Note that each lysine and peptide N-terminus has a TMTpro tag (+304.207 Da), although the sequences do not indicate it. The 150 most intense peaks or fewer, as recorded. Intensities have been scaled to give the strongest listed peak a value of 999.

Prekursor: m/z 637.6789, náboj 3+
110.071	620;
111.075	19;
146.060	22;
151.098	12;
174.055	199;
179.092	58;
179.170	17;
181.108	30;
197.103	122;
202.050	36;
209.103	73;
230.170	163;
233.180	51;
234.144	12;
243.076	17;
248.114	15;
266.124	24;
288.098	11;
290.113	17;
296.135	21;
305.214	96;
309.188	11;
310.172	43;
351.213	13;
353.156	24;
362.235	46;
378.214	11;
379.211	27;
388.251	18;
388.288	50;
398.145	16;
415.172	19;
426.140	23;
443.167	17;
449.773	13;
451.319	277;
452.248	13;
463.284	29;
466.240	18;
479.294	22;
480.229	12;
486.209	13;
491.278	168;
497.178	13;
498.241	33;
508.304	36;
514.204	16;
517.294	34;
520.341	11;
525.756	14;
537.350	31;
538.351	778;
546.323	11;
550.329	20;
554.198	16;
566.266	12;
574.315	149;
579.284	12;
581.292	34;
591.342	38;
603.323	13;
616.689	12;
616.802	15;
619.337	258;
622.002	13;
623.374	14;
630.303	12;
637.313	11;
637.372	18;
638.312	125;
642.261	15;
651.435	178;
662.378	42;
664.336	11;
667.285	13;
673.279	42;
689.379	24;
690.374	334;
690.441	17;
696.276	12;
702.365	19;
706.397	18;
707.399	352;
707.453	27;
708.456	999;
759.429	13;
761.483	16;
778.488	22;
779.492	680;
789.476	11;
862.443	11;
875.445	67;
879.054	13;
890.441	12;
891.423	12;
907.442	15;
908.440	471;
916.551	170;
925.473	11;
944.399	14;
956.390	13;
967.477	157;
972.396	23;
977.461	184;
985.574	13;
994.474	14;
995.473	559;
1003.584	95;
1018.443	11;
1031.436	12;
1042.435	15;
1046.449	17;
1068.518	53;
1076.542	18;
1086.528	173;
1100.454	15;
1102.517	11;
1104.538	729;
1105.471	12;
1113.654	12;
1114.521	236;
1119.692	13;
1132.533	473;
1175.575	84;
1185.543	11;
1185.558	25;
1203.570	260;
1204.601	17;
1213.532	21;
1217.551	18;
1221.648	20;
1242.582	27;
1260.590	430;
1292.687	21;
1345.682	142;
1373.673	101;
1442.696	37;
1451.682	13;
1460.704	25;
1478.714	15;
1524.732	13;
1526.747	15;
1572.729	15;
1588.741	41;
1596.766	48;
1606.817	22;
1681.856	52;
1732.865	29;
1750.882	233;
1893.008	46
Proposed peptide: GEQAW[Dioxidation]SHAGISK (prob. 90%)
Modifications: dioxidation on W5 | Monoisotopic mass: 1910.0143 Da | Mass error: +0.3 ppm | Bonds covered: 11 of 11 | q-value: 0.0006 | Source protein: Titin (Ttn, A2ASS6) | Protein's organism: Mus musculus | Neutral mass: 1910.015 Da
Fragment ions: y1+ at 451.319, y2+ at 538.351, y3+ at 651.435, y4+ at 708.456, y5+ at 779.492, y6+ at 916.551, y7+ at 1003.584, y8+ at 1221.648, y9+ at 1292.687, b1+ at 362.235, b2+ at 491.278, b3+ at 619.337, b4+ at 690.374, b5+ at 908.440, b6+ at 995.473, b7+ at 1132.533, b8+ at 1203.570, b9+ at 1260.590, b10+ at 1373.673, b11+ at 1460.704, y2-H2O+ at 520.341, y4-H2O+ at 690.441, y5-H2O+ at 761.483, y6-H2O++ at 449.773, y7-H2O+ at 985.574, y10-NH3++ at 702.365, b5-NH3+ at 891.423, b6-H2O+ at 977.461, b7-H2O+ at 1114.521, b8-H2O+ at 1185.558, b9-H2O+ at 1242.582, b11-H2O+ at 1442.696, a2+ at 463.284, a3+ at 591.342, a4+ at 662.378, a6+ at 967.477, a7+ at 1104.538, a8+ at 1175.575, a10+ at 1345.682, internal HA-CO at 181.108, internal HA at 209.103, internal HAG at 266.124, internal AW[Dioxidation] at 290.113, internal SHA at 296.135, internal SHAG at 353.156, internal HAGI at 379.211, internal W[Dioxidation]SH at 443.167, internal AW[Dioxidation]SH at 514.204, Imm-H at 110.071, cleaved tag at 305.214, Imm-H M+1 at 111.075

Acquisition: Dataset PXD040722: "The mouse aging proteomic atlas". The sample material stems from Mus musculus. Sample conditions: strain: C57BL/6J; genotype: wild type; mixed in run: ages 6, 15, 24 and 30 months. Protease for the digest: trypsin. Instrument = Orbitrap Fusion Lumos.